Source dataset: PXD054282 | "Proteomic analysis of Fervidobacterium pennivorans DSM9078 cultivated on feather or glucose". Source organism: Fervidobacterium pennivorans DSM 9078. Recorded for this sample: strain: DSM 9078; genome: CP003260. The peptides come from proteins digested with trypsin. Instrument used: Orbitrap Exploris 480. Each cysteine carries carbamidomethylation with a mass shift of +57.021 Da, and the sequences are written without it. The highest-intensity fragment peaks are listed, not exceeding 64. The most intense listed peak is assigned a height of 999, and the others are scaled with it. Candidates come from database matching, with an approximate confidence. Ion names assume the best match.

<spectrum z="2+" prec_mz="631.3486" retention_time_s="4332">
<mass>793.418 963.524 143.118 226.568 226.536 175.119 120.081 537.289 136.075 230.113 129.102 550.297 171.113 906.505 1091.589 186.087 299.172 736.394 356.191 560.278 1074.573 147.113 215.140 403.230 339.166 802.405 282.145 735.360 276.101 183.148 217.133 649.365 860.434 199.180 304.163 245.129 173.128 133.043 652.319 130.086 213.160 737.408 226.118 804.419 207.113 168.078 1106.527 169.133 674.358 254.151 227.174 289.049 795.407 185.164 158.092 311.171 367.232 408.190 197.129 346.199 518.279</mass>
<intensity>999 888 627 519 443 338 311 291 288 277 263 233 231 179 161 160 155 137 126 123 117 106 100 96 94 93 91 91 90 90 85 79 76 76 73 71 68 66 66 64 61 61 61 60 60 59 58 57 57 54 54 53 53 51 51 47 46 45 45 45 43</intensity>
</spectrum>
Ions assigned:
175.12	y1 +R
304.16	y2 +E
403.23	y3 +V
550.30	y4 +F
649.37	y5 +V
736.39	y6 +S
793.42	y7 +G
906.51	y8 +L
963.52	y9 +G
1091.59	y10 +Q
171.11	b2 +GI
299.17	b3 +Q
356.19	b4 +G
158.09	y1-NH3
537.29	y10-H2O++
282.15	b3-NH3
339.17	b4-NH3
143.12	a2
186.09	int. QG
120.08	immonium F
Call: GIQGLGSVFVER (prob. 99%)
Mods: none; Molecular formula: C56H92N16O17; Theoretical neutral mass: 1260.6826 Da; Error: +0.0 ppm; Explained intensity: 56%; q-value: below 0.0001; Species: Fervidobacterium pennivorans; Cleavage: one end was not made by the enzyme